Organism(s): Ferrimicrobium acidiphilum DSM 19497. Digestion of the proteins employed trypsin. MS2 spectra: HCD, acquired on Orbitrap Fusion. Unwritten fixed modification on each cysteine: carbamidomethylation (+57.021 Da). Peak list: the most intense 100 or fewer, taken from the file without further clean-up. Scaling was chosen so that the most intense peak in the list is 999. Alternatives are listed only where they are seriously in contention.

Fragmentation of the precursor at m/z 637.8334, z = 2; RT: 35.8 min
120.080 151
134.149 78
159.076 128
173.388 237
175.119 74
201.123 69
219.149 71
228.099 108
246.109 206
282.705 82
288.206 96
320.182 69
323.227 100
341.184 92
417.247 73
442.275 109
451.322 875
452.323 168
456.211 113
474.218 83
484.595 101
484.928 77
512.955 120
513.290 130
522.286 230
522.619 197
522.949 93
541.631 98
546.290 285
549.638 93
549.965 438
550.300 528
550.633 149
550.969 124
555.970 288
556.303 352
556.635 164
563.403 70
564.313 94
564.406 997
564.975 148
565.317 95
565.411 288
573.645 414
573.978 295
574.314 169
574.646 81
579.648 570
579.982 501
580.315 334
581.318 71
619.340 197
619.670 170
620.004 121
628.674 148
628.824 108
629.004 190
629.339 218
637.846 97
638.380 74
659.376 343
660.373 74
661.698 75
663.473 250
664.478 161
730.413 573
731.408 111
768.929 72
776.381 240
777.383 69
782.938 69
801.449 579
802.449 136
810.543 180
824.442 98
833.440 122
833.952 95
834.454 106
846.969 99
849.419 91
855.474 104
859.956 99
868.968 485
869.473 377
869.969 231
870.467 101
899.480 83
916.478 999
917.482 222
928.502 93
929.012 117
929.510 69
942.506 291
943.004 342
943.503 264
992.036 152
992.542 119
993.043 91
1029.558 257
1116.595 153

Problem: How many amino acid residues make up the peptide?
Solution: The peptide has 12 residues.

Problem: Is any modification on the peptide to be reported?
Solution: Negative.

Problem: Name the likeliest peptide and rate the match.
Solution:
1) TGSLDAALEELR (0.99)

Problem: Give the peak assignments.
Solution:
* 916.478 = y8
* 801.449 = y7
* 730.413 = y6
* 659.376 = y5
* 546.290 = y4
* 1029.558 = y9
* 917.482 = y8 13C
* 246.109 = b3
* 1116.595 = y10
* 802.449 = y7 13C
* 159.076 = b2
* 456.211 = b5-H2O
* 228.099 = b3-H2O
* 628.824 = p-H2O 2+
* 288.206 = y2
* 341.184 = b4-H2O
* 474.218 = b5
* 175.119 = y1
* 417.247 = y3

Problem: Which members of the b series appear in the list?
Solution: b2, b3 and b5.